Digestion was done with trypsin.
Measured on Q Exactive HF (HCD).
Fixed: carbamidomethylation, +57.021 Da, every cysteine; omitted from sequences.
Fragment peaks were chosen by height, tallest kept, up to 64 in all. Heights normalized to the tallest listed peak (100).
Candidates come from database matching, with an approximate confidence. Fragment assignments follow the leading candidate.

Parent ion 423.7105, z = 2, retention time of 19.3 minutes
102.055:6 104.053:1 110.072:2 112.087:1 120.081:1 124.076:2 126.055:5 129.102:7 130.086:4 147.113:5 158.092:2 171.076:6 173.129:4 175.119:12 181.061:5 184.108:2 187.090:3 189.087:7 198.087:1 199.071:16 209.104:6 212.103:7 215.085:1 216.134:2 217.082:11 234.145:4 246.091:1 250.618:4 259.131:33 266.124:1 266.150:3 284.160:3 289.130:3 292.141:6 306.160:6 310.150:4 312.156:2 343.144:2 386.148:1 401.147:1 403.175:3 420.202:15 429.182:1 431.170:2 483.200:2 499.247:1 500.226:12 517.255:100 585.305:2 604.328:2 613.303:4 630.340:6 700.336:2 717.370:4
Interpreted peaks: y4+ 517.255; y4++ 259.131; b2-H2O+ 199.071; y3+ 420.202; y1+ 175.119; y4-NH3+ 500.226; b2+ 217.082; int PN 212.103; a2+ 189.087; y5+ 630.340; a1+ 102.055; y2+ 306.160; y6+ 717.370; y4-NH3++ 250.618; y3-NH3+ 403.175; y2-NH3+ 289.130; y1-NH3+ 158.092; int PNM 343.144; b3-H2O+ 312.156; int PN-CO 184.108; y4-H2O+ 499.247; immonium M 104.053; immonium R-NH3 112.087; int NM 246.091
Ranked matches:
* ESIPNMR - 99%
Theoretical neutral mass: 845.4065 Da; Explained intensity: 74%; Precursor neutral mass: 845.406 Da